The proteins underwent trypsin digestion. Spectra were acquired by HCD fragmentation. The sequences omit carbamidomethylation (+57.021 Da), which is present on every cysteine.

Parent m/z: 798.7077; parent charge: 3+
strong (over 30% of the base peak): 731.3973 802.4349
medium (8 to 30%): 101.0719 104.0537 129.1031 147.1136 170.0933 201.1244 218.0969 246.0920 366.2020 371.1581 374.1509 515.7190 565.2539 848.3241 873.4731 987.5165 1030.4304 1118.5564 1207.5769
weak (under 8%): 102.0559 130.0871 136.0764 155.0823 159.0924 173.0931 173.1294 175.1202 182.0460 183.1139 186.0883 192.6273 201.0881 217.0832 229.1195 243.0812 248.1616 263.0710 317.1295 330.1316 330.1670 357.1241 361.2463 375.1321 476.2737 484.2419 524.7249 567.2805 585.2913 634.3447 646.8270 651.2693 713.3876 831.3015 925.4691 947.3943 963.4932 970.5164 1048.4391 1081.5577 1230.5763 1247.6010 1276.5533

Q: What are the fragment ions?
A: 147.11 -> y1 | 248.16 -> y2 | 361.25 -> y3 | 476.27 -> y4 | 634.34 -> y6 | 731.40 -> y7 | 366.20 -> y7^2+ | 802.43 -> y8 | 873.47 -> y9 | 987.52 -> y10 | 1118.56 -> y11 | 1247.60 -> y12 | 246.09 -> b2 | 374.15 -> b3 | 848.32 -> b9 | 947.39 -> b10 | 1048.44 -> b11 | 1276.55 -> b13 | 129.10 -> y1-18 | 130.09 -> y1-17 | 713.39 -> y7-18 | 1230.58 -> y12-17 | 357.12 -> b3-17 | 831.30 -> b9-17 | 1030.43 -> b11-18 | 218.10 -> a2 | 155.08 -> internal PG | 173.13 -> internal VT-28 | 183.11 -> internal VT-18 | 186.09 -> internal QG | 201.12 -> internal VT | 217.08 -> internal TD | 229.12 -> internal EV | 317.13 -> internal MQG | 330.17 -> internal EVT | 371.16 -> internal PGTD | 375.13 -> internal EMN | 484.24 -> internal PGTDL | 585.29 -> internal PGTDLT | 101.07 -> imm(Q) | 102.06 -> imm(E) | 104.05 -> imm(M)

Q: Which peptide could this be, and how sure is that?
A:
- NMQGSSGGEVTVEMNAAPGTDLTK (prob. 0.99)